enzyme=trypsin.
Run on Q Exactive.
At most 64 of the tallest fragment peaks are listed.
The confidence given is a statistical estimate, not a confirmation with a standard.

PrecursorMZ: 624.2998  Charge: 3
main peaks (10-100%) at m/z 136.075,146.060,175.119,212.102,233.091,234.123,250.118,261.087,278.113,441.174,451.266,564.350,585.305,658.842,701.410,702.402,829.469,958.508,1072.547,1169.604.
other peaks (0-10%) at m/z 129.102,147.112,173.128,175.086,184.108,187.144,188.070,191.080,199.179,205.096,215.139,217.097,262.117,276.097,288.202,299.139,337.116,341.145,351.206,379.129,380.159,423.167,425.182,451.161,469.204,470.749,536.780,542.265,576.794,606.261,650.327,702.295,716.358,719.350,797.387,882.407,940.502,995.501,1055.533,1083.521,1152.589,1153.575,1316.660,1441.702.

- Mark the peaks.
  175.119 is y1 +R, 288.202 is y2 +L, 451.266 is y3 +Y, 564.350 is y4 +L, 701.410 is y5 +H, 351.206 is y5++, 829.469 is y6 +Q, 958.508 is y7 +E, 1072.547 is y8 +N, 536.780 is y8++, 1169.604 is y9 +P, 585.305 is y9++, 1316.660 is y10 +F, 658.842 is y10++, 797.387 is y12++ +YN, 278.113 is b2 +NY, 441.174 is b3 +Y, 702.295 is b5 +NF, 940.502 is y7-H2O, 470.749 is y7-H2O++, 1055.533 is y8-NH3, 1152.589 is y9-NH3, 576.794 is y9-NH3++, 650.327 is y10-NH3++, 261.087 is b2-NH3, 423.167 is b3-H2O, 250.118 is a2, 184.108 is int(PN-CO), 212.102 is int(PN), 234.123 is int(NF-CO), 262.117 is int(NF), 341.145 is int(PNE), 425.182 is int(YNF), 469.204 is int(PNEQ), 606.261 is int(PNEQH), 719.350 is int(PNEQHL), 136.075 is imm(Y)

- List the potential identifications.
  NYYNFPNEQHLYLR
Est. probability: 0.99

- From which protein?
  Uncharacterized protein YMR160W (YMR160W, Q03823), residues 222 to 235.

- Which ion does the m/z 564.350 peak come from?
  The m/z 564.350 peak is y4, meaning the last 4 residues (LYLR), charge 1+.